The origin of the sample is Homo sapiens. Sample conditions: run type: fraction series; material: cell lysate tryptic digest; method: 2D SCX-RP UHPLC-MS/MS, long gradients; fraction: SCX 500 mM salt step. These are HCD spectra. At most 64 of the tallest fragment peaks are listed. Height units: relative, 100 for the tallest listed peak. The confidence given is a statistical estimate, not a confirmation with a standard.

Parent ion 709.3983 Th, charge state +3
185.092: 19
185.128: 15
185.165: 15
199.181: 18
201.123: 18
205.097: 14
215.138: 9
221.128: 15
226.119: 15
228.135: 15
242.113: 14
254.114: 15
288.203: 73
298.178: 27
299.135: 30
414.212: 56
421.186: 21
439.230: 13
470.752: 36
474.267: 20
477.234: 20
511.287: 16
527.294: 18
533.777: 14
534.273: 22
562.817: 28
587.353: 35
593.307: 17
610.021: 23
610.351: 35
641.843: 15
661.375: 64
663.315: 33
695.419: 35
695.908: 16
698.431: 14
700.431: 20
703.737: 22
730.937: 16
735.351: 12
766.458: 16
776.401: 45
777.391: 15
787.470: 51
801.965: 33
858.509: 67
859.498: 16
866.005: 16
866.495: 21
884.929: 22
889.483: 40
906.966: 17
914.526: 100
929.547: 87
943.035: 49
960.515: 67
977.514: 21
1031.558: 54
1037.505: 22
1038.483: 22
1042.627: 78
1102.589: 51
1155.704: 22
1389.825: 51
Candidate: SGPGPGAAAAPHLLAASILADLR (prob. 0.99)
Modified residues: none
Precursor error: +4.1 ppm
Matched intensity: 51%
Bonds covered: 17 of 22
From protein: Krueppel-like factor 16 (KLF16, Q9BXK1)
Organism: Homo sapiens
Precursor neutral mass: 2125.173 Da
Ions assigned: int LA = 185.128, int SI = 201.123, int PGA = 226.119, b(3) = 242.113, y(2) = 288.203, b(4) = 299.135, int PGAAAA = 439.230, y(4) = 474.267, b(12)-H2O^2+ = 477.234, b(13)-H2O^2+ = 533.777, y(5) = 587.353, y(21)^3+ = 661.375, y(13)^2+ = 695.419, y(6) = 700.431, y(14)^2+ = 730.937, y(15)^2+ = 766.458, y(7) = 787.470, y(16)^2+ = 801.965, y(8) = 858.509, y(18)^2+ = 866.005, y(19)^2+ = 914.526, y(9) = 929.547, y(20)^2+ = 943.035, y(10) = 1042.627, y(11) = 1155.704, y(13) = 1389.825